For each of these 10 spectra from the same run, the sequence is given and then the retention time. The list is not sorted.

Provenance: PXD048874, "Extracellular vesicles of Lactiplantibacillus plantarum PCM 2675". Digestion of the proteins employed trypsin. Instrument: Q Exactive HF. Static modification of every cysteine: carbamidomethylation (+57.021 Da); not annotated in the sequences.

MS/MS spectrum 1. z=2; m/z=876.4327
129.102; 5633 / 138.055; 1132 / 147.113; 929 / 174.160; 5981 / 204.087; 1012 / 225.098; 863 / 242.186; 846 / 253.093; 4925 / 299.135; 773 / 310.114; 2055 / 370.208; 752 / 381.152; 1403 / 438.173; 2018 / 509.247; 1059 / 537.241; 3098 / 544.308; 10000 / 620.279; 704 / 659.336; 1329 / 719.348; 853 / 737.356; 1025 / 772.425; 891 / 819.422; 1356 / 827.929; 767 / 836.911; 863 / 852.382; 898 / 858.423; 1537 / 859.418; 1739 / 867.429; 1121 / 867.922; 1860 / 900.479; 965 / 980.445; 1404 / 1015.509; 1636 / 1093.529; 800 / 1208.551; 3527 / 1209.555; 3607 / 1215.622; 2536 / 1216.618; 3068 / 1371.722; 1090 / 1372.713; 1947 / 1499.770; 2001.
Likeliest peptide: DHGAGVTVDQIDPSNVK
Confidence: very high, 99%
Peaks accounted for: y5 (544.31), y1-H2O (129.10), b2 (253.09), b12 isotope (1209.56), b12 (1208.55), b6 (537.24), y11 isotope (1216.62), y11 (1215.62), b3 (310.11), b5 (438.17), y15 (1499.77), prec-NH3++ (867.92), y9 (1015.51), b10 (980.45), b4 (381.15), y6 (659.34), prec-H2O++ (867.43), y13 (1371.72), a6 (509.25), b8 (737.36), y8 (900.48), y1 (147.11), b9 (852.38), y7 (772.43), a2 (225.10), b8-H2O (719.35), b11 (1093.53), int PSN (299.14), b7-H2O (620.28)
Retention time: 45.6 min

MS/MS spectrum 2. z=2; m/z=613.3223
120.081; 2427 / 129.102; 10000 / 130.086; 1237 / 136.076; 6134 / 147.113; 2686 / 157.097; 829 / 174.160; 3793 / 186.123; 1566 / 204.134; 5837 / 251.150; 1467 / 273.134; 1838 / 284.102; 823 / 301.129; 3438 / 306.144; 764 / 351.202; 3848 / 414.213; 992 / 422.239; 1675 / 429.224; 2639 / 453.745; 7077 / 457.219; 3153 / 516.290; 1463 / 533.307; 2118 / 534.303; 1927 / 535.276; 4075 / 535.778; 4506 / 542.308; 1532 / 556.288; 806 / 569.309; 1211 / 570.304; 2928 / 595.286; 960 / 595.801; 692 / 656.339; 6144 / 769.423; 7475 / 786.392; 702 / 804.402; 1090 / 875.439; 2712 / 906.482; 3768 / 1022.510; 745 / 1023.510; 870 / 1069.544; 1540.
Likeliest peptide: GVYHLSFAFGK
Confidence: very high, 99%
Peaks accounted for: a2 (129.10), y7 (769.42), y8++ (453.75), y6 (656.34), imm Y (136.08), y2 (204.13), y9++ isotope (535.78), y9++ (535.28), y3 (351.20), y8 (906.48), int YH (301.13), b4 (457.22), b5 (570.30), b8 (875.44), y1 (147.11), a4 (429.22), imm F (120.08), int YH-CO (273.13), y4 (422.24), y2-H2O (186.12), y9 (1069.54), a5 (542.31), int HL (251.15), y1-NH3 (130.09), y5 (569.31), b7 (804.40), int YHL (414.21), b9 isotope (1023.51), b2 (157.10), int SFA (306.14), b9 (1022.51), b7-H2O (786.39)
Retention time: 52.3 min

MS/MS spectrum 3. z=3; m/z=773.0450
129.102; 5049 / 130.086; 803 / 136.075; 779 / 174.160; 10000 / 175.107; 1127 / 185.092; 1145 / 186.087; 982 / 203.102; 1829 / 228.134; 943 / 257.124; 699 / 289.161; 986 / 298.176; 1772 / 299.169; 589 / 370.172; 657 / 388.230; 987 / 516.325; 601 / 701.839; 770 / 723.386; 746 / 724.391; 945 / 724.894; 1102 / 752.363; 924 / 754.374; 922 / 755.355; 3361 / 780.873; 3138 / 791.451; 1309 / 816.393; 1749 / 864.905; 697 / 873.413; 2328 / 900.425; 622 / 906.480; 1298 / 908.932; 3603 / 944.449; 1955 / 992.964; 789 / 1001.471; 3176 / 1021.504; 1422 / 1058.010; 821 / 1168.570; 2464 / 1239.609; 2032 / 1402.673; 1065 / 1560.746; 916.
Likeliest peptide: TTINAANAGTYAFDDQFKVNR
Confidence: very high, 99%
Peaks accounted for: y16++ (908.93), y18++ (1001.47), y13++ (780.87), y9 (1168.57), y15++ (873.41), y10 (1239.61), y17++ (944.45), b2 (203.10), b3-H2O (298.18), y14++ (816.39), y8 (1021.50), y6 (791.45), y7 (906.48), b2-H2O (185.09), a2 (175.11), y11 (1402.67), y3 (388.23), y2 (289.16), int NA (186.09), int IN (228.13), y12++ (752.36), y13 (1560.75), y19++ (1058.01), y18-NH3++ (992.96), imm Y (136.08), y11++ (701.84), int NAA (257.12), y15-NH3++ (864.91), y16-NH3++ (900.43), y4 (516.33), int INA (299.17)
Retention time: 53.7 min

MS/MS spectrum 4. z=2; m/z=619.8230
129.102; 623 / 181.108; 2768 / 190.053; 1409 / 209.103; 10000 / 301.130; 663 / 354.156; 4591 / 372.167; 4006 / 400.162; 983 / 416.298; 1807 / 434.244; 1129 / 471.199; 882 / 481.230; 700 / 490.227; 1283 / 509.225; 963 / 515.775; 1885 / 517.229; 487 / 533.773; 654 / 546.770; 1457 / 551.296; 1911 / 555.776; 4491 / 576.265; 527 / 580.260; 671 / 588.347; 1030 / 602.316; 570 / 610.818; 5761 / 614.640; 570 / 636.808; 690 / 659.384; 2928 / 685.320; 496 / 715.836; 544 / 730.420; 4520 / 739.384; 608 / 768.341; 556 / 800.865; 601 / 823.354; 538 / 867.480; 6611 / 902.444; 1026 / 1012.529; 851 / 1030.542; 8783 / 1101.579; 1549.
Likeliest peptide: HAYHAAGDRIK
Confidence: very high, 99%
Peaks accounted for: b2 (209.10), y9 (1030.54), y8 (867.48), prec-H2O++ (610.82), b3-H2O (354.16), y7 (730.42), b3 (372.17), y6 (659.38), a2 (181.11), y10++ (551.30), y9++ (515.78), y3 (416.30), y10 (1101.58), b10++ (546.77), b9++ (490.23), y8++ (434.24), y5 (588.35), b4 (509.23), y9-H2O (1012.53), a4 (481.23), b5 (580.26), int YH (301.13), y1-H2O (129.10), b8 (823.35)
Retention time: 22.6 min

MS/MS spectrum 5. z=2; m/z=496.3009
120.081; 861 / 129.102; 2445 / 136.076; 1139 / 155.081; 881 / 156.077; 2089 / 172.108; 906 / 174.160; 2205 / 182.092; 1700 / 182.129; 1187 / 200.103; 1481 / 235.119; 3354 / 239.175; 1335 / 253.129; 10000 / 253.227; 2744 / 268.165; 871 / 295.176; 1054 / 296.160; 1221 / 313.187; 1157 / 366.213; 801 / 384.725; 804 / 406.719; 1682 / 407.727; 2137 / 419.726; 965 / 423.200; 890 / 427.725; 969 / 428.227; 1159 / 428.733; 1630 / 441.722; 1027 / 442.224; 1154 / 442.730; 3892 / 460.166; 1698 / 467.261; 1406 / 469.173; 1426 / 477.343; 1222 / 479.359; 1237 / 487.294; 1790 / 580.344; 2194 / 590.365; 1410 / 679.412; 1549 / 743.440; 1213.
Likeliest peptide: QAIVLTLPH
Confidence: very high, 99%
Peaks accounted for: y2 (253.13), y2-H2O (235.12), y5 (580.34), y1 (156.08), prec-H2O++ (487.29), b2-H2O (182.09), y6 (679.41), b2 (200.10), y4 (467.26), b3-NH3 (296.16), b3 (313.19), b3-H2O (295.18), a2 (172.11), y3 (366.21)
Retention time: 58.7 min

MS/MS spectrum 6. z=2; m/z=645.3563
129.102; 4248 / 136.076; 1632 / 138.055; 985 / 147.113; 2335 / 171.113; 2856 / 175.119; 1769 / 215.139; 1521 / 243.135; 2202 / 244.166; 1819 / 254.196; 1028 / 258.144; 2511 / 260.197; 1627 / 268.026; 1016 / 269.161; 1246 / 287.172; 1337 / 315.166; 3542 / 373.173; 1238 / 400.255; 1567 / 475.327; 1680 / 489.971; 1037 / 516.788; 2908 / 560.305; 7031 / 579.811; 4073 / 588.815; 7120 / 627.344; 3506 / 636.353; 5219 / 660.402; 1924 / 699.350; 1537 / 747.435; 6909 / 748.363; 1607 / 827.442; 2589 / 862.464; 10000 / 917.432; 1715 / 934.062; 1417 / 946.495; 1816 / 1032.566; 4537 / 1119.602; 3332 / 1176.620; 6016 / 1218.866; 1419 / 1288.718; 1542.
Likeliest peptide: IGSGLDSANSKLK
Confidence: very high, 99%
Peaks accounted for: y8 (862.46), y12++ (588.82), y11++ (560.31), y7 (747.44), y12 (1176.62), prec-H2O++ (636.35), y10 (1032.57), y1-H2O (129.10), y12-H2O++ (579.81), b4 (315.17), y11 (1119.60), y10++ (516.79), b2 (171.11), b3 (258.14), y1 (147.11), y6 (660.40), y4 (475.33), y2 (260.20), a4 (287.17), int SGLD (373.17)
Retention time: 33.1 min

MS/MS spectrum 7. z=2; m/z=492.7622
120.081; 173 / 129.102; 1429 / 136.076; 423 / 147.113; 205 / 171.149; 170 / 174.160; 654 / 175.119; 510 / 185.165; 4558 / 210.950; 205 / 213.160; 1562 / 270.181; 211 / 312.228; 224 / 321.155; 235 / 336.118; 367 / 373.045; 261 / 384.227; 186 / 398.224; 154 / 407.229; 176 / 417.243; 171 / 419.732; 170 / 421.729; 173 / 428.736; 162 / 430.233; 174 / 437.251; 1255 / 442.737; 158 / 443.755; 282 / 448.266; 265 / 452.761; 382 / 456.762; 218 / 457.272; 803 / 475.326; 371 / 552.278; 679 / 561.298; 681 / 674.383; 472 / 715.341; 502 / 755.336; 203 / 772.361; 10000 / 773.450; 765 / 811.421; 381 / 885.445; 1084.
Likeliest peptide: VIGYDVYR
Confidence: very high, 99%
Peaks accounted for: y6 (772.36), a2 (185.17), b2 (213.16), y3 (437.25), y7 (885.45), y4 (552.28), y1 (175.12), y5 (715.34), imm Y (136.08), int GYD (336.12), y2-NH3 (321.16), b3 (270.18), y6-NH3 (755.34)
Retention time: 45.5 min

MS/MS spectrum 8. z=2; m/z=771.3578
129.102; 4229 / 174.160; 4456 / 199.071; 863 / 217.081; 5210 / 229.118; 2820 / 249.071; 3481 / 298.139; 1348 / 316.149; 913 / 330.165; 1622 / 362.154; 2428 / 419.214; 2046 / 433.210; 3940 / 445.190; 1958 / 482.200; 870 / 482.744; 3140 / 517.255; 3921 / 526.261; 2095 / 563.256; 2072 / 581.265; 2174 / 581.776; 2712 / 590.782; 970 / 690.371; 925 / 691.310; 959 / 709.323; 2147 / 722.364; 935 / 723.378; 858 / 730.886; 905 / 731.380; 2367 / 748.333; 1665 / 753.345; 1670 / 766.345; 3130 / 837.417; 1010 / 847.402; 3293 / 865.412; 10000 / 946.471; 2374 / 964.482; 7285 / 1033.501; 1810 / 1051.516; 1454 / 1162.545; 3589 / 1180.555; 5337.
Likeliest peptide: EGGHTVGAGVVSEIDD
Confidence: very high, 99%
Peaks accounted for: b10 (865.41), b11 (964.48), b13 (1180.56), int SE (217.08), b10++ (433.21), b12-H2O++ (517.26), b13-H2O (1162.55), y2 (249.07), b10-H2O (847.40), b11++ (482.74), b9 (766.35), int ID (229.12), b13-H2O++ (581.78), y3 (362.15), b11-H2O (946.47), b6 (581.27), b8 (709.32), b12++ (526.26), b6-H2O (563.26), int SEID (445.19), b12-H2O (1033.50), b9-H2O (748.33), int SEI (330.17), b12 (1051.52), int VSE-H2O (298.14), a10 (837.42), b13++ (590.78), b8-H2O (691.31), int VSE (316.15), b5 (482.20), int SE-H2O (199.07)
Retention time: 48.8 min

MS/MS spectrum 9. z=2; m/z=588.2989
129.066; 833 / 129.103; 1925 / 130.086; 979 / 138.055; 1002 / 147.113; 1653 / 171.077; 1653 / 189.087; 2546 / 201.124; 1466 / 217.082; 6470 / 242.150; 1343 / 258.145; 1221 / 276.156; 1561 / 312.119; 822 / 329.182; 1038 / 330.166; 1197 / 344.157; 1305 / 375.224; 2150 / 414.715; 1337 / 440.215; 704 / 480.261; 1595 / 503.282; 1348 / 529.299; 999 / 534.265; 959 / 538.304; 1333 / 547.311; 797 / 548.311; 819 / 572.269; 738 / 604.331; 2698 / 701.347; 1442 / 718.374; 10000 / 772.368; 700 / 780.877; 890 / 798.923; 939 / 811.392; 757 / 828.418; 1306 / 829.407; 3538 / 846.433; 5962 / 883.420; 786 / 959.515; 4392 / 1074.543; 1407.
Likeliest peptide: TDLQNTQVEK
Confidence: very high, 99%
Peaks accounted for: y6 (718.37), b2 (217.08), y7 (846.43), y8 (959.52), y7-NH3 (829.41), y5 (604.33), a2 (189.09), y3 (375.22), y1-H2O (129.10), y1 (147.11), y8++ (480.26), y2 (276.16), y6-NH3 (701.35), y9 (1074.54), y4 (503.28), int LQ (242.15), y7-H2O++ (414.72), y7-H2O (828.42), int QNT (344.16), y2-H2O (258.15), b3 (330.17), int TQV (329.18), y1-NH3 (130.09), b8-NH3 (883.42), b5 (572.27), b4-H2O (440.22)
Retention time: 31.5 min

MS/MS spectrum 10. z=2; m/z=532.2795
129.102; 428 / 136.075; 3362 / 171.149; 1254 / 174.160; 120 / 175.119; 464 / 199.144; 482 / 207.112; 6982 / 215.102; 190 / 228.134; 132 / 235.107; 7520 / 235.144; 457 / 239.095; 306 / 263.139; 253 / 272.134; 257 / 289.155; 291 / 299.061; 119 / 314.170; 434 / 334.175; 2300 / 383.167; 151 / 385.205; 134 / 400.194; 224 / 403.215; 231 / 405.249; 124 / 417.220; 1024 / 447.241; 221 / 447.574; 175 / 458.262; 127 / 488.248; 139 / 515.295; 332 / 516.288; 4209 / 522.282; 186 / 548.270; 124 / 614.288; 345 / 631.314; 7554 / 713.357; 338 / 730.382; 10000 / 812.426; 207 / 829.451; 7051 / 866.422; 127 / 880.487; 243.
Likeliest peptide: AYVVDVQNR
Confidence: very high, 99%
Peaks accounted for: y6 (730.38), y5 (631.31), b2 (235.11), y7 (829.45), a2 (207.11), y4 (516.29), imm Y (136.08), b3 (334.18), int VV-CO (171.15), y3 (417.22), int VV (199.14), y1 (175.12), int YV-CO (235.14), int VVD (314.17), y5-NH3 (614.29), y6-NH3 (713.36), y2-NH3 (272.13), int YV (263.14), y3-NH3 (400.19), y7-NH3 (812.43), int VD (215.10), y8-NH3++ (488.25), int VQ (228.13), b5 (548.27)
Retention time: 39.5 min